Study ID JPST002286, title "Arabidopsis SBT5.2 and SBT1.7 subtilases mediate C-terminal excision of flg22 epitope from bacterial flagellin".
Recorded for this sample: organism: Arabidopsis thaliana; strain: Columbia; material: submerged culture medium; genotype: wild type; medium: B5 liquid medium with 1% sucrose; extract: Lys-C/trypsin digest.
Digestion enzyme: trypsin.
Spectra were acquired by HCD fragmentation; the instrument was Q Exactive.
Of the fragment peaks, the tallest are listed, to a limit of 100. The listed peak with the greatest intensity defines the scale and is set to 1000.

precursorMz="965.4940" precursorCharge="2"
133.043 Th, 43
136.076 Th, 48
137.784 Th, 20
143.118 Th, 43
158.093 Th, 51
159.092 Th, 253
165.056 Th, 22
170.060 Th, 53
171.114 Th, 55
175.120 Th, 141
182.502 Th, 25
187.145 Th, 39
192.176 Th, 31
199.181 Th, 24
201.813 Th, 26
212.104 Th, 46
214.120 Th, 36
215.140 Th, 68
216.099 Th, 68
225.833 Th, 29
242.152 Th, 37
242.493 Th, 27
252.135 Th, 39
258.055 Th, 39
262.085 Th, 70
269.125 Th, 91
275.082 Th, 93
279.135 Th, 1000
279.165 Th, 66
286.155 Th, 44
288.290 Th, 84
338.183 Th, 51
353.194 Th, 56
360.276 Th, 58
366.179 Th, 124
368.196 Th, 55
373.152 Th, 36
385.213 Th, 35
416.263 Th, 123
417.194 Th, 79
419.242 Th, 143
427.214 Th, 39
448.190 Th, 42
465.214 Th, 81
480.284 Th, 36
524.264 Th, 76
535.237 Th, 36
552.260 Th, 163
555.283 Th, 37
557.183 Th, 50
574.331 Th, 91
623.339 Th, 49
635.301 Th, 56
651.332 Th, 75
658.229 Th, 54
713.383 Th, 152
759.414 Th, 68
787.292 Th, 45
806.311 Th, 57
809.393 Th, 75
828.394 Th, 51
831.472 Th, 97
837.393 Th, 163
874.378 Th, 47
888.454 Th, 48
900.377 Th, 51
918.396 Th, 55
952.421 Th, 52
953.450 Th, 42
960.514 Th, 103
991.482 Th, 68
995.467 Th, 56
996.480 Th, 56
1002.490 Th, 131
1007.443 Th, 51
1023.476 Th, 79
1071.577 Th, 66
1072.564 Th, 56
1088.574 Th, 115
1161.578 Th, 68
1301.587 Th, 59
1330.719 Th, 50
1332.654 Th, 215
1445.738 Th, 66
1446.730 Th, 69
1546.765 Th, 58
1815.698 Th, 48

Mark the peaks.
imm Y = 136.076; a_2 = 143.118; y_1-NH3 = 158.093; b_2 = 171.114; y_1 = 175.120; y_3 = 419.242; y_5 = 713.383; y_6 = 828.394; y_7 = 991.482; y_9 = 1161.578; y_11 = 1332.654; y_12 = 1445.738; y_12 isotope = 1446.730; y_13 = 1546.765

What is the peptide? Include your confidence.
VAVNTLGNGLYDFFPFR
Reliability: 0.99

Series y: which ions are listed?
y1, y3, y5, y6, y7, y9, y11, y12 and y13.

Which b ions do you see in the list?
b2.